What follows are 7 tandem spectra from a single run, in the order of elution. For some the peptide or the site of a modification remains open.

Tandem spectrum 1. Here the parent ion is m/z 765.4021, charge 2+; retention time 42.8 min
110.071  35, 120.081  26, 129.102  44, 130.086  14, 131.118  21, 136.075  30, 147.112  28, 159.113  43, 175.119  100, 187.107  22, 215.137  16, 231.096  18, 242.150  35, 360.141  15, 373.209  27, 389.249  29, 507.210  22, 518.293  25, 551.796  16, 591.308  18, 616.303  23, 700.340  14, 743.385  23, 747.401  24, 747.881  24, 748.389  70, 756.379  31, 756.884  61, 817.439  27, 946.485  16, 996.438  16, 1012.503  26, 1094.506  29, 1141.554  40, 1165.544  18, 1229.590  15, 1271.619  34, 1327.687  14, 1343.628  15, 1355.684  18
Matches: {"LQGEREGLEETLR": "99%"}
Bond coverage: 7 of 12
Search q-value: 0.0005
Protein match: Neurofilament light polypeptide (NEFL, P07196)
Organism: Homo sapiens
Precursor neutral mass: 1528.790 Da
Peaks accounted for: 175.119: y1+ | 756.884: p-NH3++ | 1141.554: b10+ | 242.150: b2+ | 1271.619: y11-NH3+ | 389.249: y3+ | 817.439: y7+ | 1012.503: b9+ | 518.293: y4+ | 743.385: y6-NH3+ | 1355.684: b12+ | 231.096: internal ET | 551.796: y9++ | 946.485: y8+ | 215.137: internal TL | 360.141: internal EET | 700.340: y12-NH3++ | 1327.687: a12+

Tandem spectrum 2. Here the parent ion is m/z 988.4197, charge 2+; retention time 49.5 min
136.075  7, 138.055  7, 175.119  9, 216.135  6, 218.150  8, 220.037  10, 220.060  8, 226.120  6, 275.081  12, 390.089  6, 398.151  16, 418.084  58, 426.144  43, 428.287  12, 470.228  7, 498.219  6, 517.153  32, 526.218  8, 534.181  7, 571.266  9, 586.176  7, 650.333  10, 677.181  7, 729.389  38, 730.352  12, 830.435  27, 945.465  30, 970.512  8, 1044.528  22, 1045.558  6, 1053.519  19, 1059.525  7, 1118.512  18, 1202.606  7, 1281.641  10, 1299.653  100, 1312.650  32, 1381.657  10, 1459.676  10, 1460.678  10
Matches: {"C(+57.02)N(-17.03)C(+57.02)VC(+57.02)PGTVDTPSLQER": "70%"}
Precursor neutral mass: 1974.825 Da
Peaks accounted for: 1299.653: y12+ | 418.084: b3+ | 729.389: y6+ | 517.153: b4+ | 945.465: y8+ | 830.435: y7+ | 1044.528: y9+ | 730.352: y13++ | 1460.678: y13+ isotope | 650.333: y12++ | 1459.676: y13+ | 1281.641: y12-H2O+ | 175.119: y1+ | 677.181: b5+ | 470.228: internal PGTVD | 1202.606: y11+ | 390.089: a3+

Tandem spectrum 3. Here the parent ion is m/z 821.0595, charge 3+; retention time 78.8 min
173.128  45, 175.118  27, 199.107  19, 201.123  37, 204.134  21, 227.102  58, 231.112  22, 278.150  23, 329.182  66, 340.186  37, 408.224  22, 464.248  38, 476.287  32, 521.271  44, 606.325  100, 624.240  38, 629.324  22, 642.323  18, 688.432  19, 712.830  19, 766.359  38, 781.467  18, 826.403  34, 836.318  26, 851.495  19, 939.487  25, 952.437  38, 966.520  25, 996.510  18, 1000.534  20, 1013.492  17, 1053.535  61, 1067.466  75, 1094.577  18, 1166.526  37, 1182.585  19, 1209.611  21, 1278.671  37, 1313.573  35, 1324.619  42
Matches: {"(+57.02)-TFC(+57.02)GTPDYIAPEIIAYQPYGK": "40%"}
Precursor neutral mass: 2460.157 Da
Peaks accounted for: 624.240: b5+ | 464.248: y4+ | 1278.671: y11+ | 826.403: y7+ | 836.318: b7+ | 939.487: y8+ | 278.150: a2+ | 204.134: y2+

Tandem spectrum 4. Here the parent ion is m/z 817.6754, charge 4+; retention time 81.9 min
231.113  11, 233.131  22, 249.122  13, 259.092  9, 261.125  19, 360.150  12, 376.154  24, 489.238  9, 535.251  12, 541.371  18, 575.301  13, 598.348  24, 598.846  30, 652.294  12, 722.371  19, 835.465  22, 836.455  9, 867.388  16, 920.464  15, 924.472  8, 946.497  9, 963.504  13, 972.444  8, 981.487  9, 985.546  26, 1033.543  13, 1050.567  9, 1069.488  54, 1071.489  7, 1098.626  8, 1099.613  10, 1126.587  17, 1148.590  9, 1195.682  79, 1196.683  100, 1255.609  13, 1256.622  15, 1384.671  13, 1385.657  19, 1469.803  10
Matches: {"LKETSENALKKPVADC(+57.02)VISIPSFFTDAER as its M+2 isotope": "55%", "LKETSEN(+0.98)ALKKPVADC(+57.02)VISIPSFFTDAER as its M+1 isotope": "5%"}
Precursor neutral mass: 3266.672 Da (M+2 peak)
Peaks accounted for, taking the likeliest candidate: 1069.488: y9+ | 867.388: y7-H2O+ | 1033.543: b19-H2O++ | 535.251: y9++ | 972.444: y8+

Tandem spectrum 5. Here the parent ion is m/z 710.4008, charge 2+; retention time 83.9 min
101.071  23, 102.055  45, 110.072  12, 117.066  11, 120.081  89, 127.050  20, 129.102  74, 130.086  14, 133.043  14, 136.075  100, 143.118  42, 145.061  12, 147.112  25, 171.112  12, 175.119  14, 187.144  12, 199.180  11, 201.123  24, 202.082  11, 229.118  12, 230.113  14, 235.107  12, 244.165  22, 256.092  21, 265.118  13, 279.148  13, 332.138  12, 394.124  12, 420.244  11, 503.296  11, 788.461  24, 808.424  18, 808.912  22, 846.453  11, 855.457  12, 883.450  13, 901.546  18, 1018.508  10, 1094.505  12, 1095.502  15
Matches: {"AVSNFLTALSLQR": "80%"}
Precursor neutral mass: 1418.787 Da
Peaks accounted for: 120.081: Imm-F | 143.118: a2+ | 788.461: y7+ | 101.071: Imm-Q | 901.546: y8+ | 175.119: y1+ | 171.112: b2+ | 503.296: y4+

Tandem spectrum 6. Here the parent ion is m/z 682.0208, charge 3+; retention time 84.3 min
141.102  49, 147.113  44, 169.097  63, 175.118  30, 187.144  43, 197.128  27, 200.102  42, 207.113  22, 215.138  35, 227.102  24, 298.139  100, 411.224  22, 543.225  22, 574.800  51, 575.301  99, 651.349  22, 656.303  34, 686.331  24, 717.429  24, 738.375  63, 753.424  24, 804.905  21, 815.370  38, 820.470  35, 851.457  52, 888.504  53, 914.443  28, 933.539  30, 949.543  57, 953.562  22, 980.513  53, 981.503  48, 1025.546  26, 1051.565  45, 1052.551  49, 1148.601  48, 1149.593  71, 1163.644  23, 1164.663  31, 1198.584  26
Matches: {"M(+15.99)KQVE(-18.01)ELYHSLLELGEK": "20%", "M(+15.99)KQVEE(-18.01)LYHSLLELGEK": "20%"}
Precursor neutral mass: 2043.041 Da
Peaks accounted for, taking the likeliest candidate: 575.301: y5+ | 888.504: y8+ | 147.113: y1+ | 1025.546: y9+ | 651.349: y11++

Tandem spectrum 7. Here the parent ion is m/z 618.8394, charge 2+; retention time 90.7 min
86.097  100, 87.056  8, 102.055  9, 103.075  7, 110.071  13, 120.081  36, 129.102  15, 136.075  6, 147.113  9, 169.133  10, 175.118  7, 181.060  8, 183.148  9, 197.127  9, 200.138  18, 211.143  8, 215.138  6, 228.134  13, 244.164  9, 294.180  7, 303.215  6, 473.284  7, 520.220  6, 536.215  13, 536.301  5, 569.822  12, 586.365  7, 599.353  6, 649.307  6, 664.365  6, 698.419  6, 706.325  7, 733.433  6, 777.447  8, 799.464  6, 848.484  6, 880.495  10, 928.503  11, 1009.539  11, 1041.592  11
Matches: {"NLEFFLAGIGR": "99%"}
Bond coverage: 6 of 10
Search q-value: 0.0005
Protein match: Fatty acid synthase (FASN, P49327)
Organism: Homo sapiens
Precursor neutral mass: 1235.664 Da
Peaks accounted for: 86.097: Imm-L/I | 120.081: Imm-F | 200.138: a2+ | 228.134: b2+ | 1009.539: y9+ | 880.495: y8+ | 102.055: Imm-E | 87.056: a1+ | 586.365: y6+ | 175.118: y1+ | 473.284: y5+ | 733.433: y7+

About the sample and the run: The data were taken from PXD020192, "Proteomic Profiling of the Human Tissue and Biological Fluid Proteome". The biological material was derived from Homo sapiens. Recorded for this sample: material: frontal cortex; clinical group: normal. The protein sample was treated with trypsin for digestion. Acquisition: HCD on Q Exactive HF.